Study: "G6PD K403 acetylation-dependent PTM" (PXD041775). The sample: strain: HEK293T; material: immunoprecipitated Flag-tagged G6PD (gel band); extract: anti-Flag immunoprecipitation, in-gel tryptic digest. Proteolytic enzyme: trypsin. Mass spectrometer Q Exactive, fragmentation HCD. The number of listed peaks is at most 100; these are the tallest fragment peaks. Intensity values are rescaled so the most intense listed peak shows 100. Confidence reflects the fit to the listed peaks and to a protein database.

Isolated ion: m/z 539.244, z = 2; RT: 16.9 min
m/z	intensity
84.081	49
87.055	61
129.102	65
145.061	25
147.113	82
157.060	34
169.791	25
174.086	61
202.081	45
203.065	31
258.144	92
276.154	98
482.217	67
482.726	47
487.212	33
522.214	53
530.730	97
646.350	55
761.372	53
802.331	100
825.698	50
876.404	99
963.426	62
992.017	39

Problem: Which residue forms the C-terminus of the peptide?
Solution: Lysine [K].

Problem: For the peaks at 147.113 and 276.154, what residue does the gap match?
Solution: Spacing 129.041 -> glutamate (E), residue mass 129.043.

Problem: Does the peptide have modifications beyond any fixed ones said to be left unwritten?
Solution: Modifications to report: none.

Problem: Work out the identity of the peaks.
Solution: 147.113 -> y1; 276.154 -> y2; 646.350 -> y5; 761.372 -> y6; 876.404 -> y7; 963.426 -> y8; 482.217 -> y8++; 202.081 -> b2; 802.331 -> b7; 129.102 -> y1-H2O; 258.144 -> y2-H2O; 87.055 -> a1; 174.086 -> a2; 530.730 -> precursor-NH3++; 203.065 -> int SD; 84.081 -> imm(K-NH3)

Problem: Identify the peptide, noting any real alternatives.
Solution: NSDDVRDEK
Est. probability: 99%

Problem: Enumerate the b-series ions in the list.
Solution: b2 and b7.

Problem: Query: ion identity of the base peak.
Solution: mz=802.331; ion=b7; description=the first 7 residues (NSDDVRD), charge 1+

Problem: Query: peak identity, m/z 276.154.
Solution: m/z 276.154 is identified as y2, representing the last 2 residues (EK), charge 1+.

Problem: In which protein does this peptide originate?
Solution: Glucose-6-phosphate 1-dehydrogenase (G6PD, P11413), residues 280 to 288.